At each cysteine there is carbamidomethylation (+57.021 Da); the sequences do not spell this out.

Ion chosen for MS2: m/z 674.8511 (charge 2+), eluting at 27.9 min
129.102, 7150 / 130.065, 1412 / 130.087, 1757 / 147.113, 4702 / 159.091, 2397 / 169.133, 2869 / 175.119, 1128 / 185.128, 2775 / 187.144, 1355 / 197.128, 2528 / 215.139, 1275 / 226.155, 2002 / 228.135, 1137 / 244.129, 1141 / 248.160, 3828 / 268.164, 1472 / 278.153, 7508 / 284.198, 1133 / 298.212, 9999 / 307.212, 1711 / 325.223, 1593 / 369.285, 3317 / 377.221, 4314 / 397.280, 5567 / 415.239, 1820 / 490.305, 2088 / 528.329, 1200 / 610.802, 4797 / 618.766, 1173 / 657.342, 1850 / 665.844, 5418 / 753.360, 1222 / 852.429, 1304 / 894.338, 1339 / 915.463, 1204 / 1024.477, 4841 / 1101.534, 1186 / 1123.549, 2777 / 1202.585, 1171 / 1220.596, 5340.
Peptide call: KPVGDVMSTWTK
Confidence in the match: very high
Close rivals: n/a
Molecular formula: C60H97N15O18S
Calculated mass: 1347.6857 Da
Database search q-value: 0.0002
Protein match: Aminopeptidase (PSYICH_LOCUS6241, A0A9P0CUU5)
Residues: 541-552
Protein's organism: Psylliodes chrysocephalus
Measured neutral mass: 1347.688 Da
Residues the ladder does not order: G4-D5, M7-T9
Identified fragments: 129.102 y1-H2O+, 665.844 prec-H2O++, 1220.596 y11+, 1024.477 y9+, 610.802 y11++, 147.113 y1+, 248.160 y2+, 169.133 internal-PV-CO, 1123.549 y10+, 197.128 internal-PV, 159.091 imm. W, 226.155 b2+, 130.087 y1-NH3+, 307.212 b3-H2O+, 325.223 b3+, 852.429 y7+, 753.360 y6+, 915.463 b9+, 1101.534 b10+, 1202.585 b11+

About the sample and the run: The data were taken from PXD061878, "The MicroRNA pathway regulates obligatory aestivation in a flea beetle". Origin (species): Psylliodes chrysocephalus. Sample conditions: material: whole body, adult females (pool of 4). Peptides were generated by digestion with trypsin. Run on Q Exactive, fragmented with HCD.